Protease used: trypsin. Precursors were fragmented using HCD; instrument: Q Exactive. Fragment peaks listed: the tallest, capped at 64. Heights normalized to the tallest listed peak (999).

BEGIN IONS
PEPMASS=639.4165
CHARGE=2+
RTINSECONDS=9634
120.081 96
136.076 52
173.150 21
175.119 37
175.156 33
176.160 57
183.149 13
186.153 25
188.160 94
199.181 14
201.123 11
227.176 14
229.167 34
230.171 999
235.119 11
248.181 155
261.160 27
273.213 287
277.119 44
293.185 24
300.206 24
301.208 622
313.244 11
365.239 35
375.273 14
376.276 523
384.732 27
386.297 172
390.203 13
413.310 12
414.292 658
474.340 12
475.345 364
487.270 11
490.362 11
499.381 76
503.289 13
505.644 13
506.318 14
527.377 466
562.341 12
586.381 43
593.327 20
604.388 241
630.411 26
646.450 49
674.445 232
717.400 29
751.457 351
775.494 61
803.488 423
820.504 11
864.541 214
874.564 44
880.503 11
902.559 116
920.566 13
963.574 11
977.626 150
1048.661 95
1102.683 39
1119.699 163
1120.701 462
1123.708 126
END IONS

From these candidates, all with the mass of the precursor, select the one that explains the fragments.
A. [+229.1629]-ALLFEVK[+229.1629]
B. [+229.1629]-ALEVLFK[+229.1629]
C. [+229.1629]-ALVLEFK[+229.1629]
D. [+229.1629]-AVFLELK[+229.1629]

A fits best. b and y ion matches: 12 for A, 6 for B, 6 for C and 4 for D.

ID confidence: very high
Labelled peaks:
m/z 230.171: tag ion
m/z 414.292: b2
m/z 301.208: b1
m/z 376.276: y1
m/z 527.377: b3
m/z 803.488: b5
m/z 475.345: y2
m/z 751.457: y4
m/z 273.213: a1
m/z 604.388: y3
m/z 674.445: b4
m/z 864.541: y5
m/z 386.297: a2
m/z 977.626: y6
m/z 902.559: b6
m/z 120.081: imm F
m/z 499.381: a3
m/z 775.494: a5
m/z 646.450: a4
m/z 874.564: a6
m/z 277.119: internal FE
m/z 586.381: y3-H2O
m/z 261.160: internal LF
m/z 630.411: precursor-H2O++
m/z 199.181: internal LL-CO
m/z 227.176: internal LL
m/z 503.289: internal LLFE
m/z 390.203: internal LFE